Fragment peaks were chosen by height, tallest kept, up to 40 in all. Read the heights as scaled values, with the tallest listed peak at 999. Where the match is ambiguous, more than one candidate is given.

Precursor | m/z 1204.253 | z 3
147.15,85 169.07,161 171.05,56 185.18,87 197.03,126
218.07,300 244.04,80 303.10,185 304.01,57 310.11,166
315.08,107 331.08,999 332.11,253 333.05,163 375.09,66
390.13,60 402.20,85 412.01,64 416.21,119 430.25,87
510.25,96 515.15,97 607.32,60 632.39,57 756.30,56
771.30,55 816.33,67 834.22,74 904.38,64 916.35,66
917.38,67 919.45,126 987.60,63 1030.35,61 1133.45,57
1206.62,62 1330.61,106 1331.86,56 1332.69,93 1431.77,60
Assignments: y1+ 147.15; b2+ 218.07; a3+ 303.10; b3+ 331.08; a4+ 402.20; b4-H2O+ 412.01; y4+ 416.21; b4+ 430.25; y5+ 515.15; y21+++ 756.30; y16++ 904.38; y9+ 919.45; y21++ 1133.45; y12+ 1330.61; y13+ 1431.77
Proposed sequence: C(cam)GLVPVLAENYENEGTGC(cam)TDTPE(cam)KGYLAVAVVK, doubtful, 20%; or C(cam)GLVPVLAENYENEGTGC(cam)TDTPEK(cam)GYLAVAVVK, doubtful, 15%; or anything else, leaning, 65%
The peaks do not settle the modification site.

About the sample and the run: Protease: trypsin. MS/MS fragmentation: HCD. Fragments were measured at unit resolution, so match them within 0.5 m/z.